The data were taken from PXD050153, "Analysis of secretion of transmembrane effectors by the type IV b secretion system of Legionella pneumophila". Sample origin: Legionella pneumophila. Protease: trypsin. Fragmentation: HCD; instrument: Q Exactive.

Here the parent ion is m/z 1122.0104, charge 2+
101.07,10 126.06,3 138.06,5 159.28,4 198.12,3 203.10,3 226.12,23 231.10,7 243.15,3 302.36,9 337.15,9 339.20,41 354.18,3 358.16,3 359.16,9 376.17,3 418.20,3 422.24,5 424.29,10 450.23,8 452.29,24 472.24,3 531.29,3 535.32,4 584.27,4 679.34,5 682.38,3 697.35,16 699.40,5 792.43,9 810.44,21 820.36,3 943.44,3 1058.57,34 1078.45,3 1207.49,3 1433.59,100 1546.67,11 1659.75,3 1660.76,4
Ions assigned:
- 418.20: y3 +NER
- 531.29: y4 +L
- 820.36: y6 +C(cam)E
- 1078.45: y8 +EE
- 1207.49: y9 +E
- 1433.59: y11 +PE
- 1546.67: y12 +I
- 1659.75: y13 +L
- 231.10: b2 +TE
- 359.16: b3 +Q
- 584.27: b5 +PQ
- 697.35: b6 +L
- 810.44: b7 +I
- 679.34: b6-H2O
- 792.43: b7-H2O
- 203.10: a2
- 198.12: internal QP-CO
- 226.12: internal QP
- 339.20: internal PQL
- 354.18: internal QPQ
- 452.29: internal PQLI
- 101.07: immonium Q
- 1660.76: y13 13C
Sequence: TEQPQLIPEEEEC(cam)ELNER
P(correct): 99%
Molecular formula: C92H147N25O38S
Precursor error: +0.1 ppm
Intensity explained: 73%
Bond coverage: 10 of 17
Protein: Cell division protein ZipA (JBJ86_00580, A0AAN5PGL8)
Location: 91-108
Taxon: Legionella pneumophila
Order not fixed by the main ion series: T1-E2, P4-Q5, P8-E9, C13-E14, N16-R18